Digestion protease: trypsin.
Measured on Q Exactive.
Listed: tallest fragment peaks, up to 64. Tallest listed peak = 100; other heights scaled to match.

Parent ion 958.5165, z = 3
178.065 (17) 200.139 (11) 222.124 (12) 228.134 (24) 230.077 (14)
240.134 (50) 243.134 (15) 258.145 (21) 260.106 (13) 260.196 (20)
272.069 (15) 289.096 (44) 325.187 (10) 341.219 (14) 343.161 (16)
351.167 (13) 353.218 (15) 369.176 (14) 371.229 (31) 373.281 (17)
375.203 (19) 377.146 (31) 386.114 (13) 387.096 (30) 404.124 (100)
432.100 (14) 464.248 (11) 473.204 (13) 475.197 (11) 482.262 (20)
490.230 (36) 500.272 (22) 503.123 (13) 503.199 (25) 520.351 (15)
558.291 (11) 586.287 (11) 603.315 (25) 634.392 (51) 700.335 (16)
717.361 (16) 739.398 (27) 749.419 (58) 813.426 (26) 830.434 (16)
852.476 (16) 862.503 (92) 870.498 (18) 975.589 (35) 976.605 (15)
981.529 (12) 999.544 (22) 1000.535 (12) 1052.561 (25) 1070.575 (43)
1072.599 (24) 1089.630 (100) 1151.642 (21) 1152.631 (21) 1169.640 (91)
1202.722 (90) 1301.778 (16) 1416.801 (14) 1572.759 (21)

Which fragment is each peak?
y2 260.20
y3 373.28
y4 520.35
y5 634.39
y6 749.42
y7 862.50
y8 975.59
y9 1089.63
y10 1202.72
y11 1301.78
y12 1416.80
b2 258.15
b3 371.23
b4 500.27
b7 870.50
b8 999.54
b9 1070.58
b10 1169.64
b13 1572.76
y9-NH3 1072.60
b2-H2O 240.13
b3-H2O 353.22
b4-H2O 482.26
b6-H2O 739.40
b7-H2O 852.48
b8-H2O 981.53
b9-H2O 1052.56
b10-H2O 1151.64
internal LN-CO 200.14
internal LN 228.13
internal DN 230.08
internal IE 243.13
internal VC(cam) 260.11
internal C(cam)Q 289.10
internal LNL 341.22
internal QDV 343.16
internal NFL 375.20
internal DNF 377.15
internal C(cam)QD 404.12
internal LDNF 490.23

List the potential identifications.
EKIEKELEAVC(cam)QDVLNLLDNFLIK - 0.99

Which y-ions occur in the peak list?
y2, y3, y4, y5, y6, y7, y8, y9, y10, y11 and y12.

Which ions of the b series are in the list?
b2, b3, b4, b7, b8, b9, b10 and b13.

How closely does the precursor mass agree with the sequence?
Calc. m/z 958.5158, error +0.7 ppm.